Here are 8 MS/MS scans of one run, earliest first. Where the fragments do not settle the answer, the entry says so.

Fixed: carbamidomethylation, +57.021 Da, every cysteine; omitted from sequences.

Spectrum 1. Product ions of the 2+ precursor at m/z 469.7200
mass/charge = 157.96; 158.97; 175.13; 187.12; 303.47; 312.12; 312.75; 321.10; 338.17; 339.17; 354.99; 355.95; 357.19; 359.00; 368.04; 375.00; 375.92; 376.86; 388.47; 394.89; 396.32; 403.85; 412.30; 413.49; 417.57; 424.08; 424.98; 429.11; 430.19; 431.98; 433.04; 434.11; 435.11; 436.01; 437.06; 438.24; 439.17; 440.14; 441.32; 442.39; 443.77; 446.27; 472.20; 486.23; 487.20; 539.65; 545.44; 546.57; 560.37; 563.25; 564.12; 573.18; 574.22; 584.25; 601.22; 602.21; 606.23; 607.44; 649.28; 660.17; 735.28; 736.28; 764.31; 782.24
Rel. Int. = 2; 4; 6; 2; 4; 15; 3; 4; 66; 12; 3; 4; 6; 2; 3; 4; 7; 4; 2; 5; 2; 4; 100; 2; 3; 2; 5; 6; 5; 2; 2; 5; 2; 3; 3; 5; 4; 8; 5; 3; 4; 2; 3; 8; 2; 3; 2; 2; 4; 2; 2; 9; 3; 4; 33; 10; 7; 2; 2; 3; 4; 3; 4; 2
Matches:
* DAEREYR [probable]
Fragment annotation: 175.13 is y1; 338.17 is y2; 312.12 is y4^2+; 412.30 is y6^2+; 187.12 is b2; 472.20 is b4; 601.22 is b5; 764.31 is b6; 321.10 is y2-NH3; 735.28 is y5-NH3; 584.25 is b5-NH3; 158.97 is a2; 573.18 is a5; 602.21 is b5 isotope

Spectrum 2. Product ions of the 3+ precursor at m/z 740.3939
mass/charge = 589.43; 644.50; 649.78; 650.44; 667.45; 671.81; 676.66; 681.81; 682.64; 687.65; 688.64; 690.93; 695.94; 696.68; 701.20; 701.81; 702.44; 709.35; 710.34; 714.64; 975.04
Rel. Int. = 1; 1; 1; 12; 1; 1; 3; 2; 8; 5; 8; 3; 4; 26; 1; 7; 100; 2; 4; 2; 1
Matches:
* DPGTTYRSREEVQKVRAAR [uncertain]
Fragment annotation: 702.44 is y18^3+; 696.68 is b12^2+

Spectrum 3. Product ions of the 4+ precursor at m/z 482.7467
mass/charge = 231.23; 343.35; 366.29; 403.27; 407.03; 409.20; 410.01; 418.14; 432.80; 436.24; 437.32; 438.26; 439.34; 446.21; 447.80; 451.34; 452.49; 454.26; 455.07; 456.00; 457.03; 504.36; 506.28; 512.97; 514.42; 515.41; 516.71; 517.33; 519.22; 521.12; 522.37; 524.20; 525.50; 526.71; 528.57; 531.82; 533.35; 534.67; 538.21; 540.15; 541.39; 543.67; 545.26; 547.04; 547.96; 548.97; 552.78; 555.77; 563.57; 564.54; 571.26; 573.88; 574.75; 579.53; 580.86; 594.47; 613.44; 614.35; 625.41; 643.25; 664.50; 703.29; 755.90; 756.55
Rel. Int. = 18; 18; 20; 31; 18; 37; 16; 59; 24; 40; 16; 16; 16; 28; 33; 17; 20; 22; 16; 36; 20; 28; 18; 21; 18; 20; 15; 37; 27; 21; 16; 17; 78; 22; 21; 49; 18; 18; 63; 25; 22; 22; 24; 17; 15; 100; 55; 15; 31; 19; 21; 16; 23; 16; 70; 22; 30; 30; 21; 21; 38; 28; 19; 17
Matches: no peptide assigned

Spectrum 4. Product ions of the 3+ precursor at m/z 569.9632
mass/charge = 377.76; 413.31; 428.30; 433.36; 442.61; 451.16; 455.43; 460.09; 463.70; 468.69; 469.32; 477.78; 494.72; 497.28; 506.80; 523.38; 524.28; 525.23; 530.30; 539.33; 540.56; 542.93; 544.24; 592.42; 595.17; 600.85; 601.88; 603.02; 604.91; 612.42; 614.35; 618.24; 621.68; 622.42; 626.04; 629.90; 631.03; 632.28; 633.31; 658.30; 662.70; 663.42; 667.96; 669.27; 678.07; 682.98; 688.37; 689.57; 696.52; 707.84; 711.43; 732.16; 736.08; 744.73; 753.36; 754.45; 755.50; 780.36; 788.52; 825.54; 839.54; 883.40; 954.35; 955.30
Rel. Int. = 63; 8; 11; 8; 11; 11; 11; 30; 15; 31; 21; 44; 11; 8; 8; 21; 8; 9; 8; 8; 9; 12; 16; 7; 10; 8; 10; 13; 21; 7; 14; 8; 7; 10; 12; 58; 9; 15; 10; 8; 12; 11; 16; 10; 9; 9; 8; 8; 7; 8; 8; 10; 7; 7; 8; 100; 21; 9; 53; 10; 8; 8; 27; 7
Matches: no peptide assigned

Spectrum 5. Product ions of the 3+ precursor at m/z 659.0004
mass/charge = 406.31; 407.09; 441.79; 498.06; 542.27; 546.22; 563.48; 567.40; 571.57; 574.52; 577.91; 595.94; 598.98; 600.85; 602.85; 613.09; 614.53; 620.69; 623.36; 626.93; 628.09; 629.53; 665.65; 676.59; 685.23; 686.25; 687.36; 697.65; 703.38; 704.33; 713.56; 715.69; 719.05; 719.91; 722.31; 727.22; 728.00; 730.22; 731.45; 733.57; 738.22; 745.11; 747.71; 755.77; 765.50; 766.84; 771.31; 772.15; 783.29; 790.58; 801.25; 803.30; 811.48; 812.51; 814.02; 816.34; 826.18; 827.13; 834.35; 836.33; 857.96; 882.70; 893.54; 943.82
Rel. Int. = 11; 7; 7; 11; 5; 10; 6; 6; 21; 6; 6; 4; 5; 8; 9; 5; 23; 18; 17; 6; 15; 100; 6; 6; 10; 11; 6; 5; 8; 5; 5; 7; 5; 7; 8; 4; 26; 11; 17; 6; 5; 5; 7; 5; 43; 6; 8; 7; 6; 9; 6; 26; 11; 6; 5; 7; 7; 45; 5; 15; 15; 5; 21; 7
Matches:
* DKLGKPEILFMGPDENTA [probable]
Fragment annotation: 703.38 is y7; 834.35 is y8; 542.27 is b5; 498.06 is b9^2+; 571.57 is b10^2+; 836.33 is b15^2+; 629.53 is b17^3+; 685.23 is y7-H2O; 686.25 is y7-NH3; 816.34 is y8-H2O; 827.13 is b15-H2O^2+

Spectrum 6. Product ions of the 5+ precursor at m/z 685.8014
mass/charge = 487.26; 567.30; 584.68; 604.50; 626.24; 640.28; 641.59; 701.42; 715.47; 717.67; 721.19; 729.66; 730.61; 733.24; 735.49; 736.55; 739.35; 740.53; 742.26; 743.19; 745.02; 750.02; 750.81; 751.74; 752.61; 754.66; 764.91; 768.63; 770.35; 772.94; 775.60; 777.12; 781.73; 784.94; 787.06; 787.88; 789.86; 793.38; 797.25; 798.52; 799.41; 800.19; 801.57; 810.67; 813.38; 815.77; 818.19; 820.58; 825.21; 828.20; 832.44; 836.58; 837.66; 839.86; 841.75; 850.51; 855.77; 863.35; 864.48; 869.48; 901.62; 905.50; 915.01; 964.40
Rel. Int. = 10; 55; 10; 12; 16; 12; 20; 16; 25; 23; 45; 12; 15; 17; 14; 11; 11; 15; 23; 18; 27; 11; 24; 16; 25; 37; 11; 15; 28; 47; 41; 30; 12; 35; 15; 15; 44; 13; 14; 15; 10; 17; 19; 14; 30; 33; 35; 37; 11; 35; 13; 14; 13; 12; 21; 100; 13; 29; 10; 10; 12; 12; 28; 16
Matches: no reliable match

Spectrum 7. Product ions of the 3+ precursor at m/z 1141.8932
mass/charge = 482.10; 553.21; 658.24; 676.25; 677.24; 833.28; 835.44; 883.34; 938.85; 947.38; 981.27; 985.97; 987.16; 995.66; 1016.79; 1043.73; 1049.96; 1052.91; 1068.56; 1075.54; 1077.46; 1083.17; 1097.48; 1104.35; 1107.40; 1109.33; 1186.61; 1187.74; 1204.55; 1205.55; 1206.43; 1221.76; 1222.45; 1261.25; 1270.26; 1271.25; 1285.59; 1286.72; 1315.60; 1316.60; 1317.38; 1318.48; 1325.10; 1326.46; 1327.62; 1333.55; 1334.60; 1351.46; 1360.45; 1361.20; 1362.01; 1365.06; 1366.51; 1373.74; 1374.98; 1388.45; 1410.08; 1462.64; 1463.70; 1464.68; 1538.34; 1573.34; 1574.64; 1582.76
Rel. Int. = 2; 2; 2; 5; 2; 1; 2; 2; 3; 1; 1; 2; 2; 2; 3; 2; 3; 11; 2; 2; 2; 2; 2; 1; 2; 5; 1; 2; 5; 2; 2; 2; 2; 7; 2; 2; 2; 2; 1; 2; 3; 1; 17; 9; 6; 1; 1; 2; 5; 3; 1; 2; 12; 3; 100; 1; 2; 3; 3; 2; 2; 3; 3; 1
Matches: not identified

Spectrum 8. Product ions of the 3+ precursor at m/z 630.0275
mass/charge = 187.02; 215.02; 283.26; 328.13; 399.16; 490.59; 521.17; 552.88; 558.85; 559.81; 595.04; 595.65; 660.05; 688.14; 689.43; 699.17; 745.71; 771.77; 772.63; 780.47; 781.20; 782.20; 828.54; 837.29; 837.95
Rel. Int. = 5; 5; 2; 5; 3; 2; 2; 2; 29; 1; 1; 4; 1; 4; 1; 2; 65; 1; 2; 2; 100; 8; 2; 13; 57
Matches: unidentified

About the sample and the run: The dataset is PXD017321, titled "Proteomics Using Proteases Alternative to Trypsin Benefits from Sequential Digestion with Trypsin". This one is from Schizosaccharomyces pombe OY26. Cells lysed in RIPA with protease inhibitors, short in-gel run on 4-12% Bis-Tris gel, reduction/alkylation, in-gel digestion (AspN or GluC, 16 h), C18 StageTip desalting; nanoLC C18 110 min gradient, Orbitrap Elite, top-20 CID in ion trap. Sample conditions: strain: oy26; material: whole cell lysate; extract: in-gel digest with AspN. Enzymatic digestion was performed using Asp-N. The fragmentation method was CID, and the measurements were made on LTQ Orbitrap Elite. Fragments were measured at unit resolution, so match them within 0.5 m/z.